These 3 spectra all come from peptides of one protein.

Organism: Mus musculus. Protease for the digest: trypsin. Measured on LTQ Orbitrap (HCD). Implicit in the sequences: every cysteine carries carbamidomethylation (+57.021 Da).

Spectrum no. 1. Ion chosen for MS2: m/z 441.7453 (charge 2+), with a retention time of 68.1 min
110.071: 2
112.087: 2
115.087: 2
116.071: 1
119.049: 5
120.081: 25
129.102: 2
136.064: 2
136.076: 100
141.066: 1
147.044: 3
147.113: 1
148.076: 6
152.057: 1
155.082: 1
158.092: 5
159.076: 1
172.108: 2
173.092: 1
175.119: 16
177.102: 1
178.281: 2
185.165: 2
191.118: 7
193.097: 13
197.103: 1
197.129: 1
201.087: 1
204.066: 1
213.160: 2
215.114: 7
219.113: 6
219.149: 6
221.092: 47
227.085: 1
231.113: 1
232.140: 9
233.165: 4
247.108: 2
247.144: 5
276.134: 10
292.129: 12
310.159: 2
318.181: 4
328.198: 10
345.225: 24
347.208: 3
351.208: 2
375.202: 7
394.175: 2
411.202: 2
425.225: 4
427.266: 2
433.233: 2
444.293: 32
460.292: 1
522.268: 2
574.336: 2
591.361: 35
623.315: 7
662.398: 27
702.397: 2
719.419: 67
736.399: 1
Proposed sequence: YGAFVLGR
Match confidence: confident, 99%
Annotation: imm(R-NH3) at 112.087, imm(F) at 120.081, imm(Y) at 136.076, y1-NH3 at 158.092, y1 at 175.119, int(VL-CO) at 185.165, int(AF-CO) at 191.118, a2 at 193.097, int(VL) at 213.160, y2-NH3 at 215.114, int(AF) at 219.113, int(FV-CO) at 219.149, b2 at 221.092, y2 at 232.140, int(FV) at 247.144, int(GAF) at 276.134, b3 at 292.129, int(AFV) at 318.181, y3-NH3 at 328.198, y3 at 345.225, int(GAFV) at 375.202, y4-NH3 at 427.266, precursor-NH3²⁺ at 433.233, y4 at 444.293, y5-NH3 at 574.336, y5 at 591.361, y6 at 662.398, y7-NH3 at 702.397, y7 at 719.419

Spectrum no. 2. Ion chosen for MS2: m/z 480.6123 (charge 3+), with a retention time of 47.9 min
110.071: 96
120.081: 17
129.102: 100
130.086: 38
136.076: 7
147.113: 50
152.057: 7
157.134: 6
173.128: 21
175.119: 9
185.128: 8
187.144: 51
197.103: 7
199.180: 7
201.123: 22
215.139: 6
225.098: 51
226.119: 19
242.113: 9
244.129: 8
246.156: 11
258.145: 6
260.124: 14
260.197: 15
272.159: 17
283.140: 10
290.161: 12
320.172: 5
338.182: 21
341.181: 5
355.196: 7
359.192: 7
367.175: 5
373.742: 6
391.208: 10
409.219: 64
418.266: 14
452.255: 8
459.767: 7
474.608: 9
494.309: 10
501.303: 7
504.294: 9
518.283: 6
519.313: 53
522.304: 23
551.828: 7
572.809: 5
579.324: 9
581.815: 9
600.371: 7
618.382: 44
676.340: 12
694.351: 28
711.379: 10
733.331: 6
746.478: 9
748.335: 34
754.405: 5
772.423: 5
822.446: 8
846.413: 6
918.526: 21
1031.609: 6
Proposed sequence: HSLAIGDKVTGTIK
Match confidence: confident, 99%
Annotation: imm(H) at 110.071, y1-H2O at 129.102, y1-NH3 at 130.086, y1 at 147.113, int(LA-CO) at 157.134, int(LA) at 185.128, int(TI-CO) at 187.144, a2 at 197.103, y4-NH3²⁺ at 201.123, int(TI) at 215.139, b2 at 225.098, int(TGT-H2O) at 242.113, int(DK) at 244.129, int(VTG) at 258.145, int(TGT) at 260.124, y2 at 260.197, int(SLA) at 272.159, b3-H2O at 320.172, b3 at 338.182, int(VTGT) at 359.192, y7²⁺ at 373.742, b4-H2O at 391.208, b4 at 409.219, y4 at 418.266, b9-H2O²⁺ at 452.255, y9²⁺ at 459.767, precursor-H2O³⁺ at 474.608, a5 at 494.309, y5-H2O at 501.303, b5-H2O at 504.294, y5 at 519.313, b5 at 522.304, y11²⁺ at 551.828, b6 at 579.324, b12-H2O²⁺ at 581.815, y6-H2O at 600.371, y6 at 618.382, b7-H2O at 676.340, b7 at 694.351, y7 at 746.478, b8 at 822.446, y9 at 918.526, y10 at 1031.609

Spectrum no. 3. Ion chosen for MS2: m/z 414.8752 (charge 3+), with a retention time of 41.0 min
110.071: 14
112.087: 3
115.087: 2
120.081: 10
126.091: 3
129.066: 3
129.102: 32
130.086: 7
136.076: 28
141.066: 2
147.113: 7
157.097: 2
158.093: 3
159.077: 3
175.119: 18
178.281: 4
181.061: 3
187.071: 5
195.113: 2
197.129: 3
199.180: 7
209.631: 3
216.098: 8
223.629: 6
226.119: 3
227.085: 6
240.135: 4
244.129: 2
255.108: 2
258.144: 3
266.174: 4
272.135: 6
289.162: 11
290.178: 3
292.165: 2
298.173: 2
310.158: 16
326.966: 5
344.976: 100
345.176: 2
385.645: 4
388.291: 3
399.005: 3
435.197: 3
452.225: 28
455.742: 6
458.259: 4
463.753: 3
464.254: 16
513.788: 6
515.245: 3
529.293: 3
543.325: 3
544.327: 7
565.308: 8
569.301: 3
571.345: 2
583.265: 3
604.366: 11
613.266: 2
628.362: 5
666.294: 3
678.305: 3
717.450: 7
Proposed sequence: YKEAGELYNR
Match confidence: confident, 99%
Annotation: imm(R-NH3) at 112.087, imm(Y) at 136.076, y1-NH3 at 158.093, y1 at 175.119, y2-NH3 at 272.135, y2 at 289.162, b2 at 292.165, y3-NH3 at 435.197, y3 at 452.225, y4 at 565.308, b6 at 678.305

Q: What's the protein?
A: Protein RRP5 homolog (Pdcd11, Q6NS46).